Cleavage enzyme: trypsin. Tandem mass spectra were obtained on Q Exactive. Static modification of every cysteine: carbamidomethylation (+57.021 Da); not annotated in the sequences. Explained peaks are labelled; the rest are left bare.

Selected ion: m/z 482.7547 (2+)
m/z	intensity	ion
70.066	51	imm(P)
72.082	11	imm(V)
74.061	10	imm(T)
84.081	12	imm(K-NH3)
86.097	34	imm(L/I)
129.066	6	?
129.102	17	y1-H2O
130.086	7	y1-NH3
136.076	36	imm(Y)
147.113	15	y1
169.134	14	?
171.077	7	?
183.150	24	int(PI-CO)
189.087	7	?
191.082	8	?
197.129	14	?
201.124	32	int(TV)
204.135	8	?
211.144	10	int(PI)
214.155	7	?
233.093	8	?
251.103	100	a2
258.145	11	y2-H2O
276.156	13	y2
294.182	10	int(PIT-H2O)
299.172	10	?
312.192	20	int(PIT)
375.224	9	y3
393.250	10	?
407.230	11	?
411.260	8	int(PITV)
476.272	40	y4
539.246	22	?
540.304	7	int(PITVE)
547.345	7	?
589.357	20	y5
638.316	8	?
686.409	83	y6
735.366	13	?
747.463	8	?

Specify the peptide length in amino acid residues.
Number of residues: 8.

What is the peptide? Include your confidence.
DYPITVEK [very high, 99%]

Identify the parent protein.
SPOR domain-containing protein (FUT82_03105, A0AAE6IRM6, Treponema phagedenis), residues 473 to 480; the same sequence is also encoded elsewhere (other genes: 1).

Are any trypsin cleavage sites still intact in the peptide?
None present.